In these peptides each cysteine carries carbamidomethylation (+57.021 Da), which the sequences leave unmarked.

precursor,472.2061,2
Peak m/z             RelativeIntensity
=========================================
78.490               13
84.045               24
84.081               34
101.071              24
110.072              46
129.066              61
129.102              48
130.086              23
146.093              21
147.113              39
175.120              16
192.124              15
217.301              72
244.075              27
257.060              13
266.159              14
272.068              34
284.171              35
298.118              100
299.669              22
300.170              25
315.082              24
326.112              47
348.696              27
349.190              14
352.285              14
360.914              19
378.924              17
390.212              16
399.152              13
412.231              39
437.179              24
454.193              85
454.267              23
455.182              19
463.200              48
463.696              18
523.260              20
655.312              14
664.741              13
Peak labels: {"y1 +K": 147.113, "y2 +H": 284.171, "y4 +GA": 412.231, "y6 +NE": 655.312, "b7^2": 399.152, "y1-H2O": 129.102, "y1-NH3": 130.086, "y2-H2O": 266.159, "y5-H2O": 523.260, "b2-NH3": 272.068, "a1": 101.071, "prec-H2O^2": 463.200, "prec-NH3^2": 463.696, "E-H2O immonium": 84.045, "K-NH3 immonium": 84.081, "H immonium": 110.072}
Proposed peptide: QCNEGAHK (confidence 98%)
Mods: only the fixed ones
Molecular formula: C36H58N14O14S
Monoisotopic mass: 942.3978 Da
Error: -0.1 ppm
Matched intensity: 39%
Bond coverage: 4 of 7
From protein: Rho guanine nucleotide exchange factor 16 (Arhgef16, Q3U5C8)
Location: 468-475
Species: Mus musculus
Measured neutral mass: 942.398 Da

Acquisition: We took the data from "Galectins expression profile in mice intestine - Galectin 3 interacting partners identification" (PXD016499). Source species: Mus musculus. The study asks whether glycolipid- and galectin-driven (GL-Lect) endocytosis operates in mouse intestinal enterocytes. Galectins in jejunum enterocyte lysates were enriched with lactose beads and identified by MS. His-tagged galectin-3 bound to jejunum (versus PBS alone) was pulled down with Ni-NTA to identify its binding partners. Sample conditions: strain: C57BL/6; material: jejunum enterocytes. Digestion enzyme: trypsin. The method of fragmentation was HCD.